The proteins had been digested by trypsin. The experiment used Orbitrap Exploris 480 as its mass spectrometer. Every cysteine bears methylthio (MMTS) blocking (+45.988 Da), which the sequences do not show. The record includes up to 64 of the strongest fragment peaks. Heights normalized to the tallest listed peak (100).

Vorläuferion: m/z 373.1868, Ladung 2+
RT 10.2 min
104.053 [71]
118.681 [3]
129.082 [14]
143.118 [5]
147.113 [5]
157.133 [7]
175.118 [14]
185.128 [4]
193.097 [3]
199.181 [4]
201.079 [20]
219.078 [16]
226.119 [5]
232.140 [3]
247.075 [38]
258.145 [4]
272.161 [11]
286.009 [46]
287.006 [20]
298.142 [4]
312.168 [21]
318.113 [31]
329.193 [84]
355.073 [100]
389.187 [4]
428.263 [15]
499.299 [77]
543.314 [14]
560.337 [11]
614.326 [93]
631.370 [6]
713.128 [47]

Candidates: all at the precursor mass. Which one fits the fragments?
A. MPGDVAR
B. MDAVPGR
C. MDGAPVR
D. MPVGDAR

Selected: B, MDAVPGR.

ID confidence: 99%
Annotation: 104.053 = immonium M | 175.118 = y_1 | 219.078 = a_2 | 232.140 = y_2 | 247.075 = b_2 | 312.168 = y_3-NH3 | 318.113 = b_3 | 329.193 = y_3 | 428.263 = y_4 | 499.299 = y_5 | 614.326 = y_6